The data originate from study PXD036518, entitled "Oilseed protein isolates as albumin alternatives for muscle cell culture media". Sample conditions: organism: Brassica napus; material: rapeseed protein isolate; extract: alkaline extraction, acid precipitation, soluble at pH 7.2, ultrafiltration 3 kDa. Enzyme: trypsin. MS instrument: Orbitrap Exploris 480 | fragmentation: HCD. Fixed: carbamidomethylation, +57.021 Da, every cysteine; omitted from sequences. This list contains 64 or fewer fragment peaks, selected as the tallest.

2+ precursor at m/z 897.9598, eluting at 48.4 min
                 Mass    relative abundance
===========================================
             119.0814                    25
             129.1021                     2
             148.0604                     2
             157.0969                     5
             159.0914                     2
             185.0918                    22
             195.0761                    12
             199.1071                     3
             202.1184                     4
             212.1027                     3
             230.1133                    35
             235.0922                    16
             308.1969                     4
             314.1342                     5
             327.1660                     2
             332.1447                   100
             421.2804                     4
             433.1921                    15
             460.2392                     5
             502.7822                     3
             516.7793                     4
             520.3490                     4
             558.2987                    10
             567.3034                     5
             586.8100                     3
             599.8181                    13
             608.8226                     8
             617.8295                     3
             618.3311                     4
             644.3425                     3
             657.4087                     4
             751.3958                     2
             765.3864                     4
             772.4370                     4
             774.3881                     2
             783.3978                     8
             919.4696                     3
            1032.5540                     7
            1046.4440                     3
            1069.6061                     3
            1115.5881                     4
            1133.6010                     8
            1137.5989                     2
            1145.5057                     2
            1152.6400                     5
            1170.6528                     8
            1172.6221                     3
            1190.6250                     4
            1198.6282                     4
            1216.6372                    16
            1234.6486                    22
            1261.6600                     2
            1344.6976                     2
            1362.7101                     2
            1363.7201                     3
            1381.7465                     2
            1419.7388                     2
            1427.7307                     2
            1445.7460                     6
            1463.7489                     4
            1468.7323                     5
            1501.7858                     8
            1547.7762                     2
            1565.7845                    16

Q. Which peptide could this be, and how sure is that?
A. TQPPLIVHDM(ox)LTTPSE, 0.85

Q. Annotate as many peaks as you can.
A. 332.1447 y3; 230.1133 b2; 185.0918 internal PS; 1565.7845 y14; 235.0922 y2; 433.1921 y4; 1501.7858 y14-CH4SO; 783.3978 y14++; 1445.7460 b13-H2O; 157.0969 internal PS-CO; 314.1342 y3-H2O; 1468.7323 y13; 1463.7489 b13; 520.3490 internal PPLIV; 308.1969 internal PPL; 657.4087 internal PPLIVH; 421.2804 internal PPLI; 202.1184 a2; 1046.4440 y9; 199.1071 internal TP; 212.1027 b2-H2O; 1363.7201 b12 iso1; 1344.6976 b12-H2O; 1261.6600 b11; 1362.7101 b12; 1145.5057 y10; 148.0604 y1; 1547.7762 y14-H2O; 751.3958 y14-CH4SO++; 774.3881 y14-H2O++; 327.1660 b3